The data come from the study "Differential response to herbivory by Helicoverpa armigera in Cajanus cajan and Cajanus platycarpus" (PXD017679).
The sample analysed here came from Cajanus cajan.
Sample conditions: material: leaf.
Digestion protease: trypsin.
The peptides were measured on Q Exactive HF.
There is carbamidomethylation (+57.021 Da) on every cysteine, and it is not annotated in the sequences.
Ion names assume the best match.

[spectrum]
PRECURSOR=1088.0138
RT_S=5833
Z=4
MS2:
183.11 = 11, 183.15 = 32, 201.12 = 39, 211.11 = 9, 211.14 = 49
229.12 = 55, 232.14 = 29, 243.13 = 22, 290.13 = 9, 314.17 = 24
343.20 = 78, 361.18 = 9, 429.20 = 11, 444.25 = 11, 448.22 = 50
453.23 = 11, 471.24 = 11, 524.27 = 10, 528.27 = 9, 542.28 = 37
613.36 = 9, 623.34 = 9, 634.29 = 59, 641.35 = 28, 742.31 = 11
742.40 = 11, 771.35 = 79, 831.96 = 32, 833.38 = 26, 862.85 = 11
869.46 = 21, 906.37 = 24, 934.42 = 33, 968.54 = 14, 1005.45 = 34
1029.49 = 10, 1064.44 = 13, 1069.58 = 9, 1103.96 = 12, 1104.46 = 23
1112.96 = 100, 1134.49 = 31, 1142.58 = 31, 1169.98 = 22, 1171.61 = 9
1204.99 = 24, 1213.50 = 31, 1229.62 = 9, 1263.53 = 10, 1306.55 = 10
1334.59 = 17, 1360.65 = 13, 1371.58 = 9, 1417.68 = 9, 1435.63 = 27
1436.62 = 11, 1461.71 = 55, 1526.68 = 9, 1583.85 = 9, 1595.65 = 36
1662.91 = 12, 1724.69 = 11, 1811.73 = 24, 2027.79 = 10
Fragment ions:
  183.15 internal-PL-CO
  201.12 a2
  211.11 b2-H2O
  211.14 internal-PL
  229.12 b2
  232.14 y2
  243.13 internal-IE
  314.17 internal-IEA
  361.18 y3
  448.22 y4
  453.23 b4-H2O
  471.24 b4
  524.27 b5-H2O
  542.28 b5
  613.36 a6
  623.34 b6-H2O
  634.29 y5
  641.35 b6
  742.31 y19+++
  742.40 b7
  771.35 y6
  862.85 y14++
  906.37 y15++
  934.42 y7
  1005.45 y8
  1064.44 y18++
  1103.96 y19-H2O++
  1104.46 y19-NH3++
  1112.96 y19++
  1134.49 y9
  1169.98 y20++
  1204.99 y21-NH3++
  1213.50 y21++
  1263.53 y10
  1334.59 y11
  1435.63 y12
  1595.65 y13
  1724.69 y14
  1811.73 y15
Rank 1: EVIEAVTSINDKPLVMALSNPTSQSECTAEEAYHWSEGR (confidence 99%)
Modified residues: only the fixed ones
Chemical formula: C185H290N50O67S2
Error: -0.1 ppm
Explained intensity: 71%
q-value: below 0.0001
Order not shown by the fragments: E1-V2, I3-E4, S8-L18, T22-Q24, G38-R39